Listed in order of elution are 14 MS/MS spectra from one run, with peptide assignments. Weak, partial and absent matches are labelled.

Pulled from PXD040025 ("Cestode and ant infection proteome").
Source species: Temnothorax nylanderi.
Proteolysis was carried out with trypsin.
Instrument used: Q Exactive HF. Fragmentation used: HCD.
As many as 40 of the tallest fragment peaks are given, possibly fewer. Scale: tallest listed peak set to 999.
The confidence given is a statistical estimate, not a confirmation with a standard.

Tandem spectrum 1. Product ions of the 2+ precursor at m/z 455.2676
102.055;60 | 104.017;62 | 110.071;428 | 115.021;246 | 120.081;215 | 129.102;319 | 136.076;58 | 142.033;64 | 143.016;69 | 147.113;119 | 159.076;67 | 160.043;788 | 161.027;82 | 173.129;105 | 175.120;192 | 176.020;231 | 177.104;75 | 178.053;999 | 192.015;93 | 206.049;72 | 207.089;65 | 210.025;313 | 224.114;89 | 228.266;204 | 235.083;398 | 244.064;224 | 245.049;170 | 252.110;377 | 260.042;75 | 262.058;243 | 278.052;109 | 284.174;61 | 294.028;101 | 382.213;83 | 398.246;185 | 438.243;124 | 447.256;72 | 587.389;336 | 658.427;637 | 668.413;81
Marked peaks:
175.120  y1
587.389  y5
658.427  y6
398.246  y7++
252.110  b2
235.083  b2-NH3
224.114  a2
110.071  immonium H
Proposed peptide: NHASVLLR
P(correct): 0.80
Neutral mass: 908.521 Da

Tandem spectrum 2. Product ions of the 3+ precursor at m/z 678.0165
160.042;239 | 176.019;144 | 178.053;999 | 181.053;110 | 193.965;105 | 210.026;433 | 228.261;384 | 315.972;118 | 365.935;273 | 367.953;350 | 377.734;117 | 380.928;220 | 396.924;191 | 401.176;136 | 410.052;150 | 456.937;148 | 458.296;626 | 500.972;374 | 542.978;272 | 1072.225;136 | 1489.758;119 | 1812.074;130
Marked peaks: none
Proposed peptide: no confident match
Neutral mass: 2031.028 Da

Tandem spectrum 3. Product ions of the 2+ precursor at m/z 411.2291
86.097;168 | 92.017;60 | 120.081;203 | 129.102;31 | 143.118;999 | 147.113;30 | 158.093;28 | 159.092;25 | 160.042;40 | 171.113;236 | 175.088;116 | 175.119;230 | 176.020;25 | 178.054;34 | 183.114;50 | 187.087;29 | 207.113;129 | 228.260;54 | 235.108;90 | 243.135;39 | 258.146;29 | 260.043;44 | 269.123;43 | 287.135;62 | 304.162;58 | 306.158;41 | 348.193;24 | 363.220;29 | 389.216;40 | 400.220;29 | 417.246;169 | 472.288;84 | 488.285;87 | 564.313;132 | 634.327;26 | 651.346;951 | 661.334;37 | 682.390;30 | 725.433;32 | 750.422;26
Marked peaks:
175.119  y1
304.162  y2
417.246  y3
564.313  y4
651.346  y5
750.422  y6
171.113  b2
258.146  b3
158.093  y1-NH3
287.135  y2-NH3
400.220  y3-NH3
634.327  y5-NH3
143.118  a2
207.113  int SF-CO
235.108  int SF
243.135  int IE
348.193  int SFI
86.097  immonium L/I
120.081  immonium F
Proposed peptide: AVSFIER
P(correct): 0.95
Modified residues: none
Formula: C37H60N10O11
Monoisotopic mass: 820.4443 Da
Neutral mass: 820.444 Da

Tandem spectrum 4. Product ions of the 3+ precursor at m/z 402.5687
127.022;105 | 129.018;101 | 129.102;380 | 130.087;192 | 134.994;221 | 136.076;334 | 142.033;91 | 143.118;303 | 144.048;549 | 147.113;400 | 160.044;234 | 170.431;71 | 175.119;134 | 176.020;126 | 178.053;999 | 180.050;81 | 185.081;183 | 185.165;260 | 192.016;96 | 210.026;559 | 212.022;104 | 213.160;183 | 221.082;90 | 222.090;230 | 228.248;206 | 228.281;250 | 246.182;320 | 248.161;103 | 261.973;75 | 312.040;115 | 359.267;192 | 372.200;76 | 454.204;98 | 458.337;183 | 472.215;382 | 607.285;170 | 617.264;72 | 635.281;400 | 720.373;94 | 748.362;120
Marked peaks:
147.113  y1
246.182  y2
359.267  y3
458.337  y4
472.215  b4
635.281  b5
748.362  b6
129.102  y1-H2O
130.087  y1-NH3
454.204  b4-H2O
617.264  b5-H2O
607.285  a5
720.373  a6
136.076  immonium Y
Proposed peptide: ERGEYIVIVK
P(correct): 0.98
Modified residues: none
Formula: C55H92N14O16
Monoisotopic mass: 1204.6816 Da
Neutral mass: 1204.684 Da

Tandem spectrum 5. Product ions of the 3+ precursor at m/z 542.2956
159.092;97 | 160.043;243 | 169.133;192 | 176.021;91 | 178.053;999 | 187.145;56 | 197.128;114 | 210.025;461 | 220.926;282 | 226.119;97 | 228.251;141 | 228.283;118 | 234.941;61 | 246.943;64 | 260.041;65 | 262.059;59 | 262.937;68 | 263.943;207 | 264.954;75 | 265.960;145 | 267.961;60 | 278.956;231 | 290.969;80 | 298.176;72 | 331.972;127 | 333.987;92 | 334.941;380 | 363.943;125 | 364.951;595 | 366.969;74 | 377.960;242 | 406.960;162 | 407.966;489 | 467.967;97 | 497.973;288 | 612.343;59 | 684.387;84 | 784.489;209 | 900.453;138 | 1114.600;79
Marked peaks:
684.387  y5
900.453  y7
1114.600  y9
612.343  b6
159.092  immonium W
Proposed peptide: ADKPVTLSEWHTIK
P(correct): 0.60
Neutral mass: 1623.865 Da

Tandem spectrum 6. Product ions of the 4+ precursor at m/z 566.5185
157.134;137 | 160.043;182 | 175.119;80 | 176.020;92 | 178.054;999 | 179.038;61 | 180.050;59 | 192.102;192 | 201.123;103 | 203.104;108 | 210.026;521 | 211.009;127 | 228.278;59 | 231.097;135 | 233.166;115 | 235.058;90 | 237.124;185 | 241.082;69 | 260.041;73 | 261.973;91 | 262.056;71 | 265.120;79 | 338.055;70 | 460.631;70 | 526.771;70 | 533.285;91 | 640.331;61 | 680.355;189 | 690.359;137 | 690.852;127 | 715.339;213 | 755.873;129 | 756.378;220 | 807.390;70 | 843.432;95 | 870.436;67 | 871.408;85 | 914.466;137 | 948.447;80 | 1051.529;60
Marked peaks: none
Proposed peptide: unassigned
Neutral mass: 2262.045 Da

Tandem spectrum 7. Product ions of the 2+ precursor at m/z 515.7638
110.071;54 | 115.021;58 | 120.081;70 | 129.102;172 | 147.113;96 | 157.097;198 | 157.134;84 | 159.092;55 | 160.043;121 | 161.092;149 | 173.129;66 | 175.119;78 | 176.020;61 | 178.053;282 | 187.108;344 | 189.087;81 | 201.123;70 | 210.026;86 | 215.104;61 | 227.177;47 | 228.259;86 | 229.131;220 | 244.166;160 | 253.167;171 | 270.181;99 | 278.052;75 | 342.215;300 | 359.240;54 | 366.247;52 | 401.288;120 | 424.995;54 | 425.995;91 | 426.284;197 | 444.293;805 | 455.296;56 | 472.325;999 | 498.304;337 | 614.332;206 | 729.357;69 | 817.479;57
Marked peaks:
147.113  y1
244.166  y2
614.332  y5
729.357  y6
189.087  b2
129.102  y1-H2O
161.092  a2
159.092  immonium W
Proposed peptide: TSIDPSWPK
P(correct): 0.90
Modified residues: none
Formula: C47H71N11O15
Monoisotopic mass: 1029.5131 Da
Neutral mass: 1029.513 Da

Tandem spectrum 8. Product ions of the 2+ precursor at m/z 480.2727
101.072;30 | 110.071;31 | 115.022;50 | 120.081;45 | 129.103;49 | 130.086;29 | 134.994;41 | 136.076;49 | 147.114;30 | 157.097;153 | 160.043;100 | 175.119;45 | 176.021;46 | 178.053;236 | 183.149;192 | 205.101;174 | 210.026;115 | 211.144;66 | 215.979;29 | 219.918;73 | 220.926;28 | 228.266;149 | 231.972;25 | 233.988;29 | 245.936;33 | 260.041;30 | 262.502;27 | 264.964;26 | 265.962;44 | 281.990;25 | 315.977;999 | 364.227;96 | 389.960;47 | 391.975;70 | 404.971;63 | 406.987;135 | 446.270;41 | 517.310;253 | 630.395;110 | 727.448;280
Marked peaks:
175.119  y1
446.270  y4
517.310  y5
630.395  y6
727.448  y7
364.227  y7++
205.101  a2
Proposed peptide: TMPIAASIR
P(correct): 0.90
Modified residues: none
Formula: C41H74N12O12S
Monoisotopic mass: 958.5270 Da
Neutral mass: 958.531 Da

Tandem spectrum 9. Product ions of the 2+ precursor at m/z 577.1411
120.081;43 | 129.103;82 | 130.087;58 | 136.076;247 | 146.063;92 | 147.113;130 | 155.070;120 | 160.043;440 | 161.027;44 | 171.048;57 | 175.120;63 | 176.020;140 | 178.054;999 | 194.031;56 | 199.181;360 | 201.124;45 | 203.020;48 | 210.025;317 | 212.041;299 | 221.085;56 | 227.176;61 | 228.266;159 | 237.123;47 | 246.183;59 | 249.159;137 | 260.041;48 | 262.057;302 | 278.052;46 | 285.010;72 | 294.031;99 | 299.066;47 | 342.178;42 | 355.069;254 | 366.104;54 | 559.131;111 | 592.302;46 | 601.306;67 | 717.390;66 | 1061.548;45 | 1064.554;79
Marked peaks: none
Proposed peptide: none found
Neutral mass: 1152.268 Da

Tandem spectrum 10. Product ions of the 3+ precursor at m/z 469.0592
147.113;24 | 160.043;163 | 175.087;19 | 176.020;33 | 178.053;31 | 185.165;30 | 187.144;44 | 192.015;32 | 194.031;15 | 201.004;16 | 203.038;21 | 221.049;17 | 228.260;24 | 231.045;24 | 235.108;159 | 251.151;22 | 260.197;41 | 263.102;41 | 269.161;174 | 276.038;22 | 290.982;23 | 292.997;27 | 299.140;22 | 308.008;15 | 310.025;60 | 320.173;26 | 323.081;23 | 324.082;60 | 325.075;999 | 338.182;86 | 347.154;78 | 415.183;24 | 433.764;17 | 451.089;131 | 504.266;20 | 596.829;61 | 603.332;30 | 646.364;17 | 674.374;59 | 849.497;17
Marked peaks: none
Proposed peptide: unknown
Neutral mass: 1404.156 Da

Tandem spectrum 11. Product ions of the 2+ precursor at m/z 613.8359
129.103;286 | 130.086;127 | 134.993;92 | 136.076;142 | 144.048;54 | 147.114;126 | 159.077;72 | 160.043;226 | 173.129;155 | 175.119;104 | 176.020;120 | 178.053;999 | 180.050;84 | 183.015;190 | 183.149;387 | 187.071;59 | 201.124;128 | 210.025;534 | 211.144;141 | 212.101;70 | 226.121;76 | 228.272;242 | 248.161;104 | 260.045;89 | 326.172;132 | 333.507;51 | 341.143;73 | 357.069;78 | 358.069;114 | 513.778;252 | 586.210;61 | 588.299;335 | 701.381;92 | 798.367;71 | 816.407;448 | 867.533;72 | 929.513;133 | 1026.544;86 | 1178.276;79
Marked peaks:
147.114  y1
248.161  y2
588.299  y5
701.381  y6
816.407  y7
1026.544  y9
513.778  y9++
201.124  b2
129.103  y1-H2O
130.086  y1-NH3
173.129  a2
326.172  int PID
341.143  int PNE
Proposed peptide: LSPIDLPNETK
P(correct): 0.98
Modified residues: none
Formula: C54H91N13O19
Monoisotopic mass: 1225.6554 Da
Neutral mass: 1225.657 Da

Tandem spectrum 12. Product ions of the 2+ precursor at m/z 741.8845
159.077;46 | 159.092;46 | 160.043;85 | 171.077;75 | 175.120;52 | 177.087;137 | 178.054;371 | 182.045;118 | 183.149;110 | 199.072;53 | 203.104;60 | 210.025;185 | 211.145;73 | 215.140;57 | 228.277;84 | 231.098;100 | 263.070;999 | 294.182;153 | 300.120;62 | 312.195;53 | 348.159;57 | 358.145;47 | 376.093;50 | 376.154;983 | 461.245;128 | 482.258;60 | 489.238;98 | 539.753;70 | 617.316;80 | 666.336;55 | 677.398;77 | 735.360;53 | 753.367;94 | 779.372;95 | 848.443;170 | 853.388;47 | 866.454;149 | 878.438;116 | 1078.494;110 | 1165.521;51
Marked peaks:
177.087  y2
617.316  y6
666.336  b5
753.367  b6
866.454  b7
482.258  b8++
159.077  y2-H2O
735.360  b6-H2O
848.443  b7-H2O
159.092  immonium W
Proposed peptide: TWLHQSLPLTESA
P(correct): 0.90
Modified residues: none
Formula: C67H103N17O21
Monoisotopic mass: 1481.7514 Da
Neutral mass: 1481.754 Da

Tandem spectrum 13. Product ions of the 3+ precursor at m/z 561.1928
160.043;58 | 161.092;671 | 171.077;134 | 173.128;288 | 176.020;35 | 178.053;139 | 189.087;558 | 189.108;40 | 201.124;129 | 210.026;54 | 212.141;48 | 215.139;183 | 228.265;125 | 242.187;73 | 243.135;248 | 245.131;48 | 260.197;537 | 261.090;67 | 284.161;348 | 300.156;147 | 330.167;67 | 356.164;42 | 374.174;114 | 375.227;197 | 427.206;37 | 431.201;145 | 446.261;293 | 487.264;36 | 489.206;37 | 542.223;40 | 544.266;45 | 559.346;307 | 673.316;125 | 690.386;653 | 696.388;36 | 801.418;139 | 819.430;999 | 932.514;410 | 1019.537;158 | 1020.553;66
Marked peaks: none
Proposed peptide: no peptide assigned
Neutral mass: 1680.557 Da
Part of the spectrum fits: TSIEMLADLK/2 at m/z 560.80, with b2 189.087, y2 260.197, y4 446.261, y5 559.346, y6 690.386, y7 819.430, y8 932.514

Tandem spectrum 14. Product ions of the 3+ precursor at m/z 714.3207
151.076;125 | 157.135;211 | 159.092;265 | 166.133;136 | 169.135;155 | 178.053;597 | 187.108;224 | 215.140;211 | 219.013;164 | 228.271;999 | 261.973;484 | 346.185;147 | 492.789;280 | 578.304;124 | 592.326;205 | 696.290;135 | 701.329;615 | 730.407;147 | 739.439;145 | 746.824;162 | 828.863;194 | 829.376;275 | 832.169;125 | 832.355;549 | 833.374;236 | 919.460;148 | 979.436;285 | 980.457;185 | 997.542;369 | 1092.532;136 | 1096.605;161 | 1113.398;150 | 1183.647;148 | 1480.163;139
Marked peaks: none
Proposed peptide: not identified
Neutral mass: 2139.940 Da